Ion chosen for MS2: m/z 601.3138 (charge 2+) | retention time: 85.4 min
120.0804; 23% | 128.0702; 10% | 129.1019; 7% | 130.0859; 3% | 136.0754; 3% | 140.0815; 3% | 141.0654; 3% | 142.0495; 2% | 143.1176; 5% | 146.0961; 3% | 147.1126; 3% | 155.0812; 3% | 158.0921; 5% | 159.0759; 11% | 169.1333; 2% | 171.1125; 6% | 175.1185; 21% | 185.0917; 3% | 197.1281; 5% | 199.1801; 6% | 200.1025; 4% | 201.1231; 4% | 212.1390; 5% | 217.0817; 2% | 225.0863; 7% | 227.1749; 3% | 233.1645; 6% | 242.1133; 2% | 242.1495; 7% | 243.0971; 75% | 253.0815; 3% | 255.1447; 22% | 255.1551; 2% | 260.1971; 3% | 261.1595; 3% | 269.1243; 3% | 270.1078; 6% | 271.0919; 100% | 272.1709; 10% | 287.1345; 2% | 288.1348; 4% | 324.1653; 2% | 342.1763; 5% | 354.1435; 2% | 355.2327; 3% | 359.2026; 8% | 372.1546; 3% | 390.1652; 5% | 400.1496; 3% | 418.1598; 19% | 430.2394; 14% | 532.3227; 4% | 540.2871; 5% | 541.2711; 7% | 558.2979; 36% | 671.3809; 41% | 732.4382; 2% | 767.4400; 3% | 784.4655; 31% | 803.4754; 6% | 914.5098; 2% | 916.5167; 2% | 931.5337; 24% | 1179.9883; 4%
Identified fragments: imm. F (120.0804); internal-AS-H2O (141.0654); b1 (142.0495); y1-NH3 (158.0921); internal-AS (159.0759); y1 (175.1185); internal-SP (185.0917); internal-LI-CO (199.1801); internal-QA (200.1025); internal-LI (227.1749); internal-FL-CO (233.1645); internal-IQ (242.1495); a2 (243.0971); b2-H2O (253.0815); y2-NH3 (255.1447); internal-FL (261.1595); internal-QAS-H2O (269.1243); b2 (271.0919); y2 (272.1709); internal-QAS (287.1345); y3-NH3 (342.1763); internal-LIQ (355.2327); y3 (359.2026); a3 (390.1652); b3-H2O (400.1496); b3 (418.1598); y4 (430.2394); y5-H2O (540.2871); y5-NH3 (541.2711); y5 (558.2979); y6 (671.3809); y7-NH3 (767.4400); y7 (784.4655); y8-NH3 (914.5098); y8 (931.5337)
Proposed peptides:
1. (+26.02)-DEFLIQASPR [very likely]
Modified residues: an acetaldehyde adduct on the N-terminus
Calculated mass: 1200.6139 Da
Error: -0.7 ppm
Cleavages seen: 9 of 9
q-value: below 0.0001
Protein's organism: Homo sapiens
Measured neutral mass: 1200.613 Da
Residues the ladder does not order: none

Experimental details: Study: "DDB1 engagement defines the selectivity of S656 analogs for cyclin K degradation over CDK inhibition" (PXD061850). The sample material stems from Homo sapiens. OCI-AML5 cells treated with DMSO or 8 µM S656 for 5 h, lysed in Triton X-100 buffer, trypsin digested; Q Exactive HF with FAIMS stepping six compensation voltages, m/z 540-661 window; PEAKS X Pro and DEP analysis. Sample conditions: strain: OCI-AML5; material: cells. Protease: trypsin. Instrument: Q Exactive HF (fragmentation by HCD).